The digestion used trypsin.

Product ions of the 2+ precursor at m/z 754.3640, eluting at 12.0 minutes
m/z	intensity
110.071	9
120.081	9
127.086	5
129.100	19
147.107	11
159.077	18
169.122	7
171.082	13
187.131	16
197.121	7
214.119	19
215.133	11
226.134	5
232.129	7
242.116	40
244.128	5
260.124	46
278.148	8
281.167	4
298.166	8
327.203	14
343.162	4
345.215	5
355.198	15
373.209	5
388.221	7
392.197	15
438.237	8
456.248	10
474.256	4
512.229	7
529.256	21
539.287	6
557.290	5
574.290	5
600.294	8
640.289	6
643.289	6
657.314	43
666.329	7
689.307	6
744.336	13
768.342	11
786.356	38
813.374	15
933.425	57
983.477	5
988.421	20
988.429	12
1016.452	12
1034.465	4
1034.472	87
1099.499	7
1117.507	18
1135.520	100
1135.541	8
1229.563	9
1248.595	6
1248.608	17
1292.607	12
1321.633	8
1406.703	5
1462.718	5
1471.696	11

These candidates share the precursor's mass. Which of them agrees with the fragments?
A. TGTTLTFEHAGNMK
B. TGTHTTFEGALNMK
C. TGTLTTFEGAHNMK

Answer: C
b and y ions with a match: 11 for A, 5 for B and 13 for C.

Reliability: secure
Peak labels: immonium H = 110.071 | immonium F = 120.081 | b2 = 159.077 | a3 = 232.129 | b3-H2O = 242.116 | b3 = 260.124 | a4 = 345.215 | b4-H2O = 355.198 | b4 = 373.209 | y3 = 392.197 | b5-H2O = 456.248 | b5 = 474.256 | y4-NH3 = 512.229 | y4 = 529.256 | b6-H2O = 557.290 | y5 = 600.294 | y6-NH3 = 640.289 | y6 = 657.314 | y12-H2O++ = 666.329 | y7-H2O = 768.342 | y7 = 786.356 | y8 = 933.425 | y9 = 1034.472 | y10-H2O = 1117.507 | y10 = 1135.520 | y11 = 1248.608